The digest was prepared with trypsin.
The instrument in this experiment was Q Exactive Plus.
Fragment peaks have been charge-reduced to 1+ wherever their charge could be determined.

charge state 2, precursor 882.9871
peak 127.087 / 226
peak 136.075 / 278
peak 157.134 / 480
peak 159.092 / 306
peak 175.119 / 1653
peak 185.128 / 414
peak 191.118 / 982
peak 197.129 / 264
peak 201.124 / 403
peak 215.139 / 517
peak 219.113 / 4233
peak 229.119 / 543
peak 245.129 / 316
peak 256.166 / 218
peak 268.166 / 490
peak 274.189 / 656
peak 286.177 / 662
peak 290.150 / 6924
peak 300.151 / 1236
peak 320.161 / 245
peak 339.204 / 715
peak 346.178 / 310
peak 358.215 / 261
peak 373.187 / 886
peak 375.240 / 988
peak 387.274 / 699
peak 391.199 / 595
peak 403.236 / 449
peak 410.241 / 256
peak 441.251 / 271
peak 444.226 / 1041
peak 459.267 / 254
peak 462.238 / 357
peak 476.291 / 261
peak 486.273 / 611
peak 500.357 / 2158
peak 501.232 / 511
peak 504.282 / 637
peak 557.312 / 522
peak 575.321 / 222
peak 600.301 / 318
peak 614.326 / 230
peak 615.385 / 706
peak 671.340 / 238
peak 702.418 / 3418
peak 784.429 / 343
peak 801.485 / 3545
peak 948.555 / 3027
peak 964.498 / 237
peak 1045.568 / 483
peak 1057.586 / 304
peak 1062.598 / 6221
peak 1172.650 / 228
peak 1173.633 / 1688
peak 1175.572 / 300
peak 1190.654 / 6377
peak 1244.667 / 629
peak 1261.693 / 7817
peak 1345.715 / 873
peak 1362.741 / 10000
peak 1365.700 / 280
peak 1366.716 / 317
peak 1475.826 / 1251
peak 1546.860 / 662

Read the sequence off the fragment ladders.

With a charge of 2+, the precursor at m/z 882.9871 amounts to 1763.960 Da as a neutral molecule.

y series (read from the C-terminus; start 19.018, water plus a proton):
y1 175.119: +156.101 = R
y2 274.189: +99.070 = V
y3 387.274: +113.085 = L/I
y4 500.357: +113.083 = L/I
y5 615.385: +115.028 = D
y6 702.418: +87.033 = S
y7 801.485: +99.067 = V
y8 948.555: +147.070 = F
y9 1062.598: +114.043 = N
y10 1190.654: +128.056 = Q
y11 1261.693: +71.039 = A
y12 1362.741: +101.048 = T
y13 1475.826: +113.085 = L/I
y14 1546.860: +71.034 = A
Step from the last y ion to MH+: 218.11 = a gap consistent with A + F

b-ion ladder, read starting at the N-terminus, from a single proton (1.007):
b2 219.113: +218.106 = a gap consistent with A + F
b3 290.150: +71.037 = A
b4 403.236: +113.086 = L/I
b5 504.282: +101.046 = T
b6 575.321: +71.039 = A
b? 964.498: +389.177 = an unresolved gap

That gives <218.106>ALTAQNFVSDLLVR; these steps do not settle the rest. Each L may be isoleucine.

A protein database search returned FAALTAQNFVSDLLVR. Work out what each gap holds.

218.106: FA, 218.106 by calculation
Calculated mass 1763.957 Da; observed 1763.960 Da.

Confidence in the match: 99%
Marked peaks: 157.13 (internal AL-CO); 175.12 (y1); 185.13 (internal AL); 191.12 (a2); 197.13 (internal LT-H2O); 201.12 (internal DL-CO); 215.14 (internal LT); 219.11 (b2); 229.12 (internal DL); 256.17 (internal AAL); 268.17 (internal ALT-H2O); 274.19 (y2); 286.18 (internal ALT); 290.15 (b3); 375.24 (a4); 387.27 (y3); 403.24 (b4); 476.29 (a5); 486.27 (b5-H2O); 500.36 (y4); 504.28 (b5); 557.31 (b6-H2O); 575.32 (b6); 615.39 (y5); 702.42 (y6); 801.49 (y7); 948.56 (y8); 964.50 (b9); 1062.60 (y9); 1172.65 (y10-H2O); 1173.63 (y10-NH3); 1190.65 (y10); 1244.67 (y11-NH3); 1261.69 (y11); 1345.72 (y12-NH3); 1362.74 (y12); 1475.83 (y13); 1546.86 (y14)